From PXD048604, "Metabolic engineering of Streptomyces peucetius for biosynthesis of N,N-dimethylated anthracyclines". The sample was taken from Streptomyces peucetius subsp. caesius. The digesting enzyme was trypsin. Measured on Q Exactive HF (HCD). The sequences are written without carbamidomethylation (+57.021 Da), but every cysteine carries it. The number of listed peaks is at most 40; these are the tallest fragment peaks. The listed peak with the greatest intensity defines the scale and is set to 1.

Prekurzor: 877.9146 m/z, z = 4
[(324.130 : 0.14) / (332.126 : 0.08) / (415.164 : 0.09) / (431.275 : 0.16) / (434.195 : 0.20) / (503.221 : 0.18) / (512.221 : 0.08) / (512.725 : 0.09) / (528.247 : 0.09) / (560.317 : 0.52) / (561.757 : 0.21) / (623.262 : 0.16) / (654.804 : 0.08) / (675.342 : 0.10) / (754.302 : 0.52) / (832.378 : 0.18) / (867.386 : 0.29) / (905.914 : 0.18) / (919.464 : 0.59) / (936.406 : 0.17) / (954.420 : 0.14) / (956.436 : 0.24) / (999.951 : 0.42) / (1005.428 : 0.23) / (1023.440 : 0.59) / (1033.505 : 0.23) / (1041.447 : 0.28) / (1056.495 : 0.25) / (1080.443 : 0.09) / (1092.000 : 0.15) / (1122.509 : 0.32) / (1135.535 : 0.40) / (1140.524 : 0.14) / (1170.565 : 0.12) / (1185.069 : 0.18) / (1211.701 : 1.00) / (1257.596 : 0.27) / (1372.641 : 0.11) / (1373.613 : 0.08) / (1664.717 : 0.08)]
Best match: DAHPMAMLSSVVSALSTFYQDSHNPFDEKQR
Estimated confidence: 0.99
Mods: none
Molecular formula: C152H230N42O50S2
Monoisotopic mass: 3507.6187 Da
Precursor error: +3.0 ppm
Explained intensity: 77%
Bonds covered: 20 of 30
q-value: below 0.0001
Protein match: Citrate synthase (OGH68_12335, A0ABY6I8L1)
Location: 128-158
Taxon: Streptomyces peucetius
Observed mass: 3507.629 Da
Order not shown by the fragments: D1-H3, P4-A6, S13-A14, Y19-D21, P25-F26, K29-R31
Peak labels:
324.130  b3
431.275  y3
434.195  b8 2+
512.221  b10-H2O 2+
512.725  b10-H2O 2+ isotope
560.317  y4
561.757  b11-H2O 2+
623.262  b6
654.804  b13-H2O 2+
675.342  y5
754.302  b7
832.378  y13 2+
867.386  b8
905.914  y14 2+
919.464  y7
936.406  b9-H2O
954.420  b9
956.436  y15 2+
999.951  y16 2+
1023.440  b10-H2O
1033.505  y8
1041.447  b10
1056.495  y17 2+
1122.509  b11-H2O
1135.535  y19 2+
1140.524  b11
1170.565  y9
1185.069  y20 2+
1257.596  y10